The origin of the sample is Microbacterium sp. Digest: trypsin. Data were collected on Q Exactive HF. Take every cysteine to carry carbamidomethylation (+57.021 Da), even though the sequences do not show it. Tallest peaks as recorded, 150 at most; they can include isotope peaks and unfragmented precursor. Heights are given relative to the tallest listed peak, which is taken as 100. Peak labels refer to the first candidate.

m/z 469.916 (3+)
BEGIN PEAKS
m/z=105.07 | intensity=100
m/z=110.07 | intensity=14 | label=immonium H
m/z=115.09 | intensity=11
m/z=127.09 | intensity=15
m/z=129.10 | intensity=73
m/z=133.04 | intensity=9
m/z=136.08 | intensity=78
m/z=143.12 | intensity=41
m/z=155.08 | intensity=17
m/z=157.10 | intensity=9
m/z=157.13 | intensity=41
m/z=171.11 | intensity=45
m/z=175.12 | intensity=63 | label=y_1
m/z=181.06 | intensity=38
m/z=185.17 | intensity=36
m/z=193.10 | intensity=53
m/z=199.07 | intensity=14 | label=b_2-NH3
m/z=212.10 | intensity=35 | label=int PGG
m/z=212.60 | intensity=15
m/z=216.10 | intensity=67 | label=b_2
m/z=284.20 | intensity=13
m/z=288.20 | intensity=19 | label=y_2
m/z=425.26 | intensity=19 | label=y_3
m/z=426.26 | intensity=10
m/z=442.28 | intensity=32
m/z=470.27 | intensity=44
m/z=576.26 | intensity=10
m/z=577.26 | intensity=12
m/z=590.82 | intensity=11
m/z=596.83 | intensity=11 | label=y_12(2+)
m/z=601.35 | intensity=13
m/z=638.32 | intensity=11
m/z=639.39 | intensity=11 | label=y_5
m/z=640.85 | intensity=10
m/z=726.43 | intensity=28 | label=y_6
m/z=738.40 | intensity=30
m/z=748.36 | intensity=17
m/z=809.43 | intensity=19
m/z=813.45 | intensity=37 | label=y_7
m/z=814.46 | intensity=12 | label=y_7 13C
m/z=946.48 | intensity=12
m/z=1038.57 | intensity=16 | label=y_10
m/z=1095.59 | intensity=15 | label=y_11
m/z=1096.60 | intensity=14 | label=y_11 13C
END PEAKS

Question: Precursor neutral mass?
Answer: Subtract 1.00728 from the m/z and multiply the result by 3: 1406.726 Da.

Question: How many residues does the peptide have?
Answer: Number of residues: 14.

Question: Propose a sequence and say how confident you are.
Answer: SQPGGPASSTLHLR
Estimated confidence: very high
Lower-ranked matches: n/a

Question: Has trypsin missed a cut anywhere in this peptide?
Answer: No site was missed.

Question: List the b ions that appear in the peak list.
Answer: b2.